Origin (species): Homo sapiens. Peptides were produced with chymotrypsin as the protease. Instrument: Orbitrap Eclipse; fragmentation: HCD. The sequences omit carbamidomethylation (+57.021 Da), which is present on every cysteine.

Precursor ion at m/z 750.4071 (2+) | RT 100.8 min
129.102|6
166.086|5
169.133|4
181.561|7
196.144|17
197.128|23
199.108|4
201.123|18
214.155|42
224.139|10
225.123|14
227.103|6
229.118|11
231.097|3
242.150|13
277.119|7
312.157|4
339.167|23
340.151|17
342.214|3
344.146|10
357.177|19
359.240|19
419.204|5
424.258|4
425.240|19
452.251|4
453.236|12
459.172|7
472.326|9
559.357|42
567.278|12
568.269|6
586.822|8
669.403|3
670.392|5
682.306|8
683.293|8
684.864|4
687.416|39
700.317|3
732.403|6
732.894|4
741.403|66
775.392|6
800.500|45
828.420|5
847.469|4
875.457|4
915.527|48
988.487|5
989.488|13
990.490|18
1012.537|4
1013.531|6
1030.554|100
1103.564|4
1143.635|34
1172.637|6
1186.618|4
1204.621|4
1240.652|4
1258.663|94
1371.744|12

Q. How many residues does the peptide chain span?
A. 13 residues long.

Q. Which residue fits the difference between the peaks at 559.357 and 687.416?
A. That is a gap of 128.059, so it matches glutamine (Q) (residue mass 128.059).

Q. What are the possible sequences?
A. QLDIDDLQSIRAL (confidence 0.99)

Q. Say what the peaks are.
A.
- 359.240: y3
- 472.326: y4
- 559.357: y5
- 687.416: y6
- 800.500: y7
- 915.527: y8
- 1030.554: y9
- 1143.635: y10
- 1258.663: y11
- 1371.744: y12
- 242.150: b2
- 357.177: b3
- 700.317: b6
- 684.864: b12^2+
- 342.214: y3-NH3
- 669.403: y6-H2O
- 670.392: y6-NH3
- 1012.537: y9-H2O
- 1013.531: y9-NH3
- 1240.652: y11-H2O
- 224.139: b2-H2O
- 225.123: b2-NH3
- 339.167: b3-H2O
- 340.151: b3-NH3
- 452.251: b4-H2O
- 453.236: b4-NH3
- 567.278: b5-H2O
- 682.306: b6-H2O
- 683.293: b6-NH3
- 214.155: a2
- 741.403: precursor-H2O^2+
- 201.123: int(SI)
- 229.118: int(LD)
- 344.146: int(DID)
- 459.172: int(DIDD)